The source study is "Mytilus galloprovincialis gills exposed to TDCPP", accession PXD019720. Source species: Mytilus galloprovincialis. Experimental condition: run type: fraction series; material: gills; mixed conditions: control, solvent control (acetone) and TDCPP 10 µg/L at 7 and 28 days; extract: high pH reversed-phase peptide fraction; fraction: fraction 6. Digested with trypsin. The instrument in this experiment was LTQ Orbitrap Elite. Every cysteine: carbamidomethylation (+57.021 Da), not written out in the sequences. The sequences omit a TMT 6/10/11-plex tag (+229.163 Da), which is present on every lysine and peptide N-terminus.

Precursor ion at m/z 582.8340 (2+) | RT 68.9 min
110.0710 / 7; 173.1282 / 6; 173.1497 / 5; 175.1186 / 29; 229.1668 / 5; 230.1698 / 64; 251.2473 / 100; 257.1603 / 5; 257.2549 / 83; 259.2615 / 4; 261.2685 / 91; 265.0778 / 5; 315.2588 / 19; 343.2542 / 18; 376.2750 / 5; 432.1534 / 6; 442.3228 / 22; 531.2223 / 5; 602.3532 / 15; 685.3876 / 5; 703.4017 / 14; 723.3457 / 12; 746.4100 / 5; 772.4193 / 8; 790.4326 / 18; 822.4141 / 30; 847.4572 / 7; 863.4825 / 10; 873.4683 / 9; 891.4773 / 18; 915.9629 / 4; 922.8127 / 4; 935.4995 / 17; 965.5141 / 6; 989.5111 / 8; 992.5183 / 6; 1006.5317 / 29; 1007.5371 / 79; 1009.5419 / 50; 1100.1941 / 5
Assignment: LVCTSTVR
Confidence: 0.99
Modified residues: only the fixed ones | Formula: C46[13C]4H90N13[15N]O15S | Matched intensity: 35% | Backbone bonds with an ion: 7 of 7 | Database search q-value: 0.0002 | Observed mass: 1163.653 Da
Peak identities: 175.1186 y1, 723.3457 y6, 822.4141 y7, 343.2542 b1, 442.3228 b2, 602.3532 b3, 703.4017 b4, 790.4326 b5, 891.4773 b6, 257.1603 y2-NH3, 685.3876 b4-H2O, 772.4193 b5-H2O, 873.4683 b6-H2O, 315.2588 a1, 863.4825 a6, 230.1698 tag ion